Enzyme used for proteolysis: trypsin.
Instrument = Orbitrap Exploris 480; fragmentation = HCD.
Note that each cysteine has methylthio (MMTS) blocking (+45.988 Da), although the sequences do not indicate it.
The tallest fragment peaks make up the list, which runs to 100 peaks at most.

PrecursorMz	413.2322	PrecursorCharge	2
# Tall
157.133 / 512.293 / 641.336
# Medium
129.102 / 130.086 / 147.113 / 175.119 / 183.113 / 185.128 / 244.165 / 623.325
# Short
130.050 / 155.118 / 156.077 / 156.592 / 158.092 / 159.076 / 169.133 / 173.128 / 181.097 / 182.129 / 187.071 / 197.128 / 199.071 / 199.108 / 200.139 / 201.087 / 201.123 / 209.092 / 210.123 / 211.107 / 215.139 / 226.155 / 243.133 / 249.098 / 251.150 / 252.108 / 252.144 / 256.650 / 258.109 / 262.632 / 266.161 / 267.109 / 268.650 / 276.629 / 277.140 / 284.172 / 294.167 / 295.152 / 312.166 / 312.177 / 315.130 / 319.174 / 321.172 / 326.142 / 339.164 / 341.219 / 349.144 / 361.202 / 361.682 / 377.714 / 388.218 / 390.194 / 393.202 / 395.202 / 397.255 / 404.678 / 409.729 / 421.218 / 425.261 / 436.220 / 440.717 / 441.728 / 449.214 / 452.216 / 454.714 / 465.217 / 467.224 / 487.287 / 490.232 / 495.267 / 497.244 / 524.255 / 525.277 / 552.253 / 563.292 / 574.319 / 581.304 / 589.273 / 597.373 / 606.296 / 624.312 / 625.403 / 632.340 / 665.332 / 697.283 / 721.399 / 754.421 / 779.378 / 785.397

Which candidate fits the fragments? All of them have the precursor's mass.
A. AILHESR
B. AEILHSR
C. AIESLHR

AIESLHR, choice C. Matches (b and y ions) = 6 for A, 6 for B and 10 for C.

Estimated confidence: very high, 99%
Peak annotations:
m/z 157.133: a2
m/z 158.092: y1-NH3
m/z 173.128: internal SL-CO
m/z 175.119: y1
m/z 183.113: internal SL-H2O
m/z 185.128: b2
m/z 201.123: internal SL
m/z 215.139: internal IE-CO
m/z 243.133: internal IE
m/z 251.150: internal LH
m/z 256.650: y4 2+
m/z 295.152: y2-NH3
m/z 312.166: y5-H2O 2+
m/z 312.177: y2
m/z 321.172: y5 2+
m/z 377.714: y6 2+
m/z 425.261: y3
m/z 467.224: internal ESLH
m/z 495.267: y4-NH3
m/z 512.293: y4
m/z 623.325: y5-H2O
m/z 624.312: y5-NH3
m/z 641.336: y5
m/z 754.421: y6
Further peaks fit a co-eluting peptide: HREEIGGEAIK [z=3] - y1 147.113, b2 294.167, b4 552.253, y6 574.319, b5 665.332, b7 779.378